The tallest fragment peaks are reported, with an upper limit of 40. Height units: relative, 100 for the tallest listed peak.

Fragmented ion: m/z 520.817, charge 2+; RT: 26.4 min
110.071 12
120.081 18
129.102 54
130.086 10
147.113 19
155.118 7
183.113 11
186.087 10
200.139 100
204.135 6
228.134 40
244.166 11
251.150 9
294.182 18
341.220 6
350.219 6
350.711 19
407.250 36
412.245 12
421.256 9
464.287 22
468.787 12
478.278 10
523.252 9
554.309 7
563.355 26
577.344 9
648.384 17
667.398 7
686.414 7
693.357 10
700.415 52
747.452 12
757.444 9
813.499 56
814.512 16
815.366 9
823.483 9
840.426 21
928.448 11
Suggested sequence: NIIHVAVFK, probability 99%
Modifications: none
Chemical formula: C50H81N13O11
Explained intensity: 75%
Bonds covered: 7 of 8
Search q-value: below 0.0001
Observed mass: 1039.619 Da
Order not fixed by the main ion series: N1-I2
Fragment matches: {"immonium H": 110.071, "immonium F": 120.081, "y1-H2O+": 129.102, "y1-NH3+": 130.086, "y1+": 147.113, "a2+": 200.139, "b2+": 228.134, "int IH": 251.150, "y2+": 294.182, "b3+": 341.220, "int IHV": 350.219, "y6++": 350.711, "y7++": 407.250, "int IHVA": 421.256, "y4+": 464.287, "b4+": 478.278, "y5+": 563.355, "b5+": 577.344, "b6+": 648.384, "y6+": 700.415, "b7+": 747.452, "y7+": 813.499}

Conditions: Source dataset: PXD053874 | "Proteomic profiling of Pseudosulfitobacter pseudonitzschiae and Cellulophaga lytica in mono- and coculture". Species in the dataset: Cellulophaga lytica and Pseudosulfitobacter pseudonitzschiae. Sample details: material: cells from agar colonies; medium: RMAR agar (1.2% agar). Enzyme: trypsin. The mass spectrometer used was Orbitrap Exploris 480, with HCD as the fragmentation method.